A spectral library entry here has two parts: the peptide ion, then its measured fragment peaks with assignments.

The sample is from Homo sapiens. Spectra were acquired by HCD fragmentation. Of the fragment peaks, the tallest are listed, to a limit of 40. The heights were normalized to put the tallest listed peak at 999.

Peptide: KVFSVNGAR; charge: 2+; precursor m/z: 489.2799
120.081;29 Imm-F
129.102;588
158.092;12 y1-NH3
175.119;41 y1
183.149;108
200.175;21 a2
210.160;30 b2-H2O
211.144;42 b2-NH3
219.149;12 internal VF-CO
228.170;65 b2
231.149;33
247.142;10 internal VF
303.177;14 y3
316.164;10
347.243;17 a3
357.227;22 b3-H2O
375.238;24 b3
400.194;24 y4-NH3
417.220;58 y4
472.254;13
480.275;18 precursor-H2O²⁺
480.768;83 precursor-NH3²⁺
516.289;69 y5
539.252;10
585.308;13 y6-H2O
603.320;261 y6
652.339;18
732.375;29 y7-H2O
733.365;27 y7-NH3
750.388;999 y7
849.457;362 y8
859.442;33
Probability correct: 0.99